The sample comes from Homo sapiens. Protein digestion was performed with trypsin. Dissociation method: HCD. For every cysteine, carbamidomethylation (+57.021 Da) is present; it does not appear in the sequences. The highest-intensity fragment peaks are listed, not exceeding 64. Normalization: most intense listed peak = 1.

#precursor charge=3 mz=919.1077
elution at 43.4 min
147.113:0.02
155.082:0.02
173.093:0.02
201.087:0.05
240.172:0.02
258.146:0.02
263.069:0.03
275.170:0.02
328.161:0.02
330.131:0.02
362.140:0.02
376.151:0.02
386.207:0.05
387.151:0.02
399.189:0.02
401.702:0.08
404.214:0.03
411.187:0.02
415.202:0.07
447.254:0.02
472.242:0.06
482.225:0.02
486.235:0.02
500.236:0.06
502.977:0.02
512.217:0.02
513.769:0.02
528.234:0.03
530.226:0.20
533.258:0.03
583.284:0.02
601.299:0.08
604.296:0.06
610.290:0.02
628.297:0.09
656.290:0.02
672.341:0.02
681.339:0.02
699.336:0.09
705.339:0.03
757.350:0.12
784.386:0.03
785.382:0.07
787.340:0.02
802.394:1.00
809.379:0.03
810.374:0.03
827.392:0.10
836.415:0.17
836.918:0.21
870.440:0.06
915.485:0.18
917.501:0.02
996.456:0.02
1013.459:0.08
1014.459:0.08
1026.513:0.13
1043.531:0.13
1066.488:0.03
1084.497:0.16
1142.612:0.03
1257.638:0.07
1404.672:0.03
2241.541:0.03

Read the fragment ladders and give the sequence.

Given a precursor m/z of 919.1077 and a charge of 3+, the neutral mass equals 2754.301 Da.

In the y series, reading runs from the C-terminus and begins at water plus a proton (19.018):
y1 147.113: +128.095 = K
y2 275.170: +128.057 = Q
y3 404.214: +129.044 = E
y4 533.258: +129.044 = E
y5 604.296: +71.038 = A
y6 705.339: +101.043 = T
y7 802.394: +97.055 = P
y8 915.485: +113.091 = L/I
y9 1043.531: +128.046 = Q
y10 1142.612: +99.081 = V
y11 1257.638: +115.026 = D
y12 1404.672: +147.034 = M(+15.99)
End of the y ladder to MH+: 1350.64 = an unread stretch

b series from the N-terminal end, starting value H+ (1.007):
b2 201.087: +200.080 = a gap that could be A + E
b3 330.131: +129.044 = E
b4 387.151: +57.020 = G
b5 500.236: +113.085 = L/I
b6 628.297: +128.061 = Q
b7 699.336: +71.039 = A
b8 827.392: +128.056 = Q
b 1013.459: +186.067 = a gap that could be W, or A + D, or E + G
b 1084.497: +71.038 = A

Given the precursor mass, the b ion at 1084.497 and the y ion at 1404.672 break bonds that are 267.15 apart: an unread stretch

That gives [gap 200.080]EGLQAQ[gap 186.067]A[gap 267.15]M(ox)DVQLPTAEEQK; these steps do not settle the rest. Each L may be isoleucine.

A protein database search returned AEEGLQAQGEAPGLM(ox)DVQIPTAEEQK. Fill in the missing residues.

200.080 = AE (calculated 200.080)
186.067 = GE (calculated 186.064)
267.15 = PGL (calculated 267.158)
Its calculated mass is 2754.302 Da, and the precursor gives 2754.301.

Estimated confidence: 99%
Fragment matches:
| m/z | ion |
|---|---|
| 147.11 | y1 |
| 275.17 | y2 |
| 404.21 | y3 |
| 533.26 | y4 |
| 604.30 | y5 |
| 705.34 | y6 |
| 802.39 | y7 |
| 401.70 | y7(2+) |
| 915.49 | y8 |
| 1043.53 | y9 |
| 1142.61 | y10 |
| 1257.64 | y11 |
| 1404.67 | y12 |
| 836.42 | y15(2+) |
| 201.09 | b2 |
| 330.13 | b3 |
| 387.15 | b4 |
| 500.24 | b5 |
| 628.30 | b6 |
| 699.34 | b7 |
| 827.39 | b8 |
| 1013.46 | b10 |
| 1084.50 | b11 |
| 258.15 | y2-NH3 |
| 386.21 | y3-H2O |
| 784.39 | y7-H2O |
| 785.38 | y7-NH3 |
| 1026.51 | y9-NH3 |
| 482.23 | b5-H2O |
| 610.29 | b6-H2O |
| 809.38 | b8-H2O |
| 810.37 | b8-NH3 |
| 1066.49 | b11-H2O |
| 173.09 | a2 |
| 472.24 | a5 |
| 155.08 | internal-PG |
| 263.07 | internal-M(ox)D |
| 328.16 | internal-QAQ |
| 362.14 | internal-M(ox)DV |
| 399.19 | internal-PTAE |
| 415.20 | internal-PGLM(ox) |
| 528.23 | internal-PTAEE |
| 530.23 | internal-PGLM(ox)D |
| 656.29 | internal-PTAEEQ |
| 836.92 | y15(2+)+i |
| 1014.46 | b10+i |